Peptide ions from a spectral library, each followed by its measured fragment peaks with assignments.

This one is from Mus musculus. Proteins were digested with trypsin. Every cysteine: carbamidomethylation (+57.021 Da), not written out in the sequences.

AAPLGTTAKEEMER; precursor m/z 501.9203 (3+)
101.071 [13]
102.055 [17] [E immonium]
110.072 [9]
115.087 [29] [a2+]
119.082 [12]
120.081 [15]
129.102 [52]
130.086 [20]
136.076 [27]
143.081 [20] [b2+]
147.113 [27]
175.119 [49] [y1+]
183.113 [32]
183.149 [63]
195.076 [8]
200.138 [9]
201.123 [61]
207.112 [8]
211.107 [13]
211.143 [21]
215.139 [15]
229.118 [28]
230.113 [26]
240.133 [8] [b3+]
242.113 [8]
243.133 [19]
302.165 [9]
304.161 [54] [y2+]
324.192 [11]
403.229 [18]
411.193 [13] [y6++]
413.724 [11]
436.715 [8]
445.230 [100]
454.562 [60] [y12+++]
497.230 [10] [y8++]
499.193 [15]
506.257 [13]
531.289 [39]
532.287 [43]
546.290 [9]
547.762 [9] [y9++]
564.244 [16] [y4+]
567.268 [18] [y10-H2O++]
576.272 [95] [y10++]
623.807 [14] [y11-H2O++]
632.814 [69] [y11++]
642.319 [8]
643.313 [14]
660.329 [54]
661.334 [61]
681.337 [46] [y12++]
693.284 [39] [y5+]
716.394 [18]
735.375 [9]
743.340 [9]
773.417 [63]
774.418 [84]
792.400 [38]
821.386 [24] [y6+]
889.450 [30]
892.421 [16] [y7+]
993.468 [10] [y8+]
1151.529 [19] [y10+]
Confidence in the match: 99%